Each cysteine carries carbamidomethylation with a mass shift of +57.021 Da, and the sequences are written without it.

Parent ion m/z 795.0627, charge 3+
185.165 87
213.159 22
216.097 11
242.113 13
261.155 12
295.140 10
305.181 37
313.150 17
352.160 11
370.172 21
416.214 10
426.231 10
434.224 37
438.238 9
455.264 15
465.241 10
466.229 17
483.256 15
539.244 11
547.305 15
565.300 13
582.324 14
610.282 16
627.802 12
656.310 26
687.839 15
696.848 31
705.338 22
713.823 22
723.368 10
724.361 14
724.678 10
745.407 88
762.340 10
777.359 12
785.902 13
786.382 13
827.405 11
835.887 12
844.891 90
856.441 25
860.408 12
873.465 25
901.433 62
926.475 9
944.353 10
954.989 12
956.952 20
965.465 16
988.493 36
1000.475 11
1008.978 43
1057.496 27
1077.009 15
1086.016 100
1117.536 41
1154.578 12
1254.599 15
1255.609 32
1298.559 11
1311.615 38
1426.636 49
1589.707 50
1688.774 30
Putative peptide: VIGPSQIVYDGHEDQPTIEGTK [very high]
Chemical formula: C104H163N27O37
Monoisotopic mass: 2382.1703 Da
Bond coverage: 17 of 21
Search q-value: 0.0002
Protein: Xylan 1,4-beta-xylosidase (PBR_1276, D8DTM5)
Location: 201-222
Taxon: Segatella baroniae
Neutral mass: 2382.166 Da
Residues the ladder does not order: V1-I2, P16-T17, G20-K22
Peak assignments: 185.165 is a2, 213.159 is b2, 216.097 is int. SQ, 242.113 is int. GPS, 295.140 is int. PSQ-H2O, 305.181 is y3, 313.150 is int. PSQ, 370.172 is int. GPSQ, 416.214 is y4-H2O, 426.231 is int. PSQI, 434.224 is y4, 547.305 is y5, 565.300 is b6-NH3, 582.324 is b6, 627.802 is y11 2+, 656.310 is y12 2+, 705.338 is y19 3+, 713.823 is y13 2+, 745.407 is y7, 835.887 is y15-H2O 2+, 844.891 is y15 2+, 856.441 is y8-NH3, 873.465 is y8, 901.433 is y16 2+, 956.952 is y17-NH3 2+, 965.465 is y17 2+, 988.493 is y9, 1008.978 is y18 2+, 1057.496 is y19 2+, 1077.009 is y20-H2O 2+, 1086.016 is y20 2+, 1117.536 is y10, 1254.599 is y11, 1311.615 is y12, 1426.636 is y13, 1589.707 is y14, 1688.774 is y15

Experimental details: The biological source of the sample is Segatella baroniae B14. Recorded for this sample: strain: B14; material: cells; medium: M2-B. Peptides were produced with trypsin as the protease. Fragment spectra were generated by HCD and measured on Q Exactive HF.